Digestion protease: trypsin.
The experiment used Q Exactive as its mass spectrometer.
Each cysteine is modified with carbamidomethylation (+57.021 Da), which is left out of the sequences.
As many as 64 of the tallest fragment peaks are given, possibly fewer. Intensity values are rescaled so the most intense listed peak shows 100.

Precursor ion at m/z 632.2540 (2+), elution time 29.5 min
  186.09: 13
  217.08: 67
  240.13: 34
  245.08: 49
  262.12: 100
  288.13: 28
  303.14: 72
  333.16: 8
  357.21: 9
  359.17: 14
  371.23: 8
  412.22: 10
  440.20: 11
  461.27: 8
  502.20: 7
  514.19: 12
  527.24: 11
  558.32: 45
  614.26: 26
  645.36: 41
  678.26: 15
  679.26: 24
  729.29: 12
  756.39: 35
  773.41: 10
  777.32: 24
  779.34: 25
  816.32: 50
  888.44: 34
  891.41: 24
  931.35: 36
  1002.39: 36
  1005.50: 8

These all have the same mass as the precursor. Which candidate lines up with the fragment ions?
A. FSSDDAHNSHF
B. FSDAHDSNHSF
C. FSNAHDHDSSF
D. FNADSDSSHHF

FNADSDSSHHF, labeled D. Matched b and y ions stand at 1 for A, 0 for B, 0 for C and 10 for D.

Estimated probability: 99%
Peaks accounted for:
262.12: b2
303.14: y2
333.16: b3
440.20: y3
527.24: y4
614.26: y5
729.29: y6
816.32: y7
931.35: y8
1002.39: y9